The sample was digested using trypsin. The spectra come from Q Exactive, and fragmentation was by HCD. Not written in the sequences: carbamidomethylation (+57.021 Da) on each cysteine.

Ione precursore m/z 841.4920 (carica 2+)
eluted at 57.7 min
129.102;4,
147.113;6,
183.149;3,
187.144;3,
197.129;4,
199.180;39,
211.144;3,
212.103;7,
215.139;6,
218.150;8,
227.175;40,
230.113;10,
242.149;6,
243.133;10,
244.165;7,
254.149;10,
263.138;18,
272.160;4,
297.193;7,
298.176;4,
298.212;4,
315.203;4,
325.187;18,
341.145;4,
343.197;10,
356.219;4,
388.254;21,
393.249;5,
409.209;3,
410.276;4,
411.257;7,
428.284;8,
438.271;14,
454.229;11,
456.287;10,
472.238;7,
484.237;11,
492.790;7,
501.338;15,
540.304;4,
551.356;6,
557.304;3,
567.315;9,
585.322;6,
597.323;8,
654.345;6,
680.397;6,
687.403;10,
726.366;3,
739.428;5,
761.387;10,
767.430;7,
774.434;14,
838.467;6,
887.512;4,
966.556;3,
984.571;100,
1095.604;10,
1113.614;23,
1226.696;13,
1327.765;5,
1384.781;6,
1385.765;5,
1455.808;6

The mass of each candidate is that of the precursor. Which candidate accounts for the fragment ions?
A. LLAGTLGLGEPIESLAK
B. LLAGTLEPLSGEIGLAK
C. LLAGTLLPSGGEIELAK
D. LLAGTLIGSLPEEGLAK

Option B: LLAGTLEPLSGEIGLAK. Per candidate, the matched b and y ions number 11 for A, 14 for B, 11 for C and 12 for D.

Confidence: 99%
Peaks accounted for:
y10 984.571
b2 227.175
a2 199.180
y11 1113.614
y4 388.254
y5 501.338
b5-H2O 438.271
y8 774.434
y12 1226.696
internal-PLSGE 484.237
internal-GTL-H2O 254.149
y7 687.403
internal-LAGT 343.197
internal-AGT 230.113
internal-LE 243.133
y11-H2O 1095.604
internal-PLSGEI 597.323
y2 218.150
y10++ 492.790
internal-AGT-H2O 212.103
internal-TL 215.139
b6-H2O 551.356
y15 1455.808
b7-H2O 680.397
internal-LAG 242.149
y1 147.113
y9 887.512
y1-H2O 129.102
b3 298.212
internal-PLS 298.176
internal-TL-H2O 197.129
internal-GTL 272.160
internal-PL-CO 183.149
internal-PL 211.144
y10-H2O 966.556
internal-TL-CO 187.144